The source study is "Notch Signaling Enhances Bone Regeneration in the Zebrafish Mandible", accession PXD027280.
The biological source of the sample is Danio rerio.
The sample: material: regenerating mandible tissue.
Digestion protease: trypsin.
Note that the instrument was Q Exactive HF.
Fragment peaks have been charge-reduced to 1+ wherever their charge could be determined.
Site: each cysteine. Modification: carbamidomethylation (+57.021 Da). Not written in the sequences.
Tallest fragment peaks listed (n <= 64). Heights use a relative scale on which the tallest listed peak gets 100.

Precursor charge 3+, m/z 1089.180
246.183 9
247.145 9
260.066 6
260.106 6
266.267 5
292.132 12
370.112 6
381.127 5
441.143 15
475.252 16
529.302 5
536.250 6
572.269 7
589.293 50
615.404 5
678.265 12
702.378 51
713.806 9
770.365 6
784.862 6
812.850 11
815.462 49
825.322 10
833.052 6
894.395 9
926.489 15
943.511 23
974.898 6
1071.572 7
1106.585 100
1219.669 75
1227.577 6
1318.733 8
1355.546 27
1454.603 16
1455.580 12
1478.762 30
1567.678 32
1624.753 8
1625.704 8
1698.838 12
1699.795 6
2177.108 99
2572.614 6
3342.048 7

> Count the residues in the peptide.
Peptide length = 28 residues.

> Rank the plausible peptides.
VSWQEPHCESDVLGYCVLYQLINGGDVK
Confidence in the match: confident
Competing matches: none

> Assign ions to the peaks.
246.183 y2
260.106 internal CV
475.252 y5
536.250 internal YCVL
572.269 y6-NH3
589.293 y6
678.265 b11++
702.378 y7
812.850 b14++
815.462 y8
894.395 b15++
926.489 y9-NH3
943.511 y9
1106.585 y10
1219.669 y11
1318.733 y12
1355.546 b11
1454.603 b12
1478.762 y13
1567.678 b13
1698.838 y15

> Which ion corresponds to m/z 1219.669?
The annotation at m/z 1219.669 is y11, which stands for the last 11 residues (LYQLINGGDVK), charge 1+.

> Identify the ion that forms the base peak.
The ion observed at m/z 1106.585 is y10. It represents the last 10 residues (YQLINGGDVK), charge 1+.

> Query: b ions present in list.
b11, b12, b13, b14 and b15.

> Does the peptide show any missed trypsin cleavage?
Count: 0.